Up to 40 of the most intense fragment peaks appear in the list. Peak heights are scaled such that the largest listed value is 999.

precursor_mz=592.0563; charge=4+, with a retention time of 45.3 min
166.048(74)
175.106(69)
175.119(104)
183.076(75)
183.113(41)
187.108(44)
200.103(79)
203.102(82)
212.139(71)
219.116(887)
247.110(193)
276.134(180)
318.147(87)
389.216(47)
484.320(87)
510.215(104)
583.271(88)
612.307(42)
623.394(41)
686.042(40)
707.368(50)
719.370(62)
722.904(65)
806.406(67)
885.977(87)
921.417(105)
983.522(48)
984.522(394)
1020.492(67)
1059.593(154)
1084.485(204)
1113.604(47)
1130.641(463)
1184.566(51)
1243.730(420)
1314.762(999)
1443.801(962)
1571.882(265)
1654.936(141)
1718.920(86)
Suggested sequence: M[Oxidation]VADVDM[Oxidation]KEALASGQFRPLVR, 0.99
Calculated mass: 2364.1930 Da | Precursor error: +1.3 ppm | Explained intensity: 73% | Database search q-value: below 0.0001 | Organism: Sordaria macrospora | Measured neutral mass: 2364.196 Da | Order taken from the database: M1-V2, D4-D6, S13-R17, P18-V20
Ion assignments:
  1314.762 y12
  1443.801 y13
  219.116 a2
  1130.641 y10
  1243.730 y11
  1571.882 y14
  247.110 b2
  276.134 int(M[Oxidation]K)
  1059.593 y9
  1654.936 y15-CH4SO
  175.119 y1
  583.271 b6-CH4SO
  318.147 b3
  484.320 y4
  1718.920 y15
  1113.604 y10-NH3
  623.394 y5-NH3
  183.113 b2-CH4SO

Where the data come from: Organism of origin: Sordaria macrospora. Sample conditions: strain: R19027 (wild type); genotype: wild type; genome: PRJNA391581; material: mycelium; time: 7 days; medium: BMM liquid medium; method: trypsin digestion, pH 8. Proteins were subjected to digestion with trypsin.